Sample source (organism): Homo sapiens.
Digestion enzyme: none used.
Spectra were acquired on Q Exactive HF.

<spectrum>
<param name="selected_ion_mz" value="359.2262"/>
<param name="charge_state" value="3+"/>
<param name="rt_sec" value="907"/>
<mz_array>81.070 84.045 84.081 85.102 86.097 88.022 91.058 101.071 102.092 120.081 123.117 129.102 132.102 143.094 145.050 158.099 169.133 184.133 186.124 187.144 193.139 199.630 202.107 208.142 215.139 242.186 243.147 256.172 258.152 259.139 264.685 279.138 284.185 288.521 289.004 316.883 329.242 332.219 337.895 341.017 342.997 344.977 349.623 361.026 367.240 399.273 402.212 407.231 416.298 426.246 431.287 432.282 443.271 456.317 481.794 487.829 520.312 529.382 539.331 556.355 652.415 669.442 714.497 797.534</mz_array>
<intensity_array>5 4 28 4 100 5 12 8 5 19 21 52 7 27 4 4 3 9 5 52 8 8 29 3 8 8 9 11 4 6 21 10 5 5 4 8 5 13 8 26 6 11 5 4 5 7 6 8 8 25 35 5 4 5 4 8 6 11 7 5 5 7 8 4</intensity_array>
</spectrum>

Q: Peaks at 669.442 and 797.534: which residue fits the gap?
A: Here the gap is 128.092, a match for lysine (K) with its residue mass of 128.095.

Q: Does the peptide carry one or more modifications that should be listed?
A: Yes - oxidation on M8.

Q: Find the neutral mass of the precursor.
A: 1074.657 Da, which is the difference m/z − 1.00728 multiplied by 3.

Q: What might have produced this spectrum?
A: KRSAILKM(ox)I [99%]

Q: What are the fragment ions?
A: y1 = 132.10, y2 = 279.14, y3 = 407.23, y4 = 520.31, b4 = 443.27, b5 = 556.36, b6 = 669.44, b7 = 797.53, b7++ = 399.27, y2-CH4SO = 215.14, y4-CH4SO = 456.32, b4-NH3 = 426.25, b5-NH3 = 539.33, b6-NH3 = 652.42, precursor-CH4SO+++ = 337.90, immonium K-NH3 = 84.08, immonium L/I = 86.10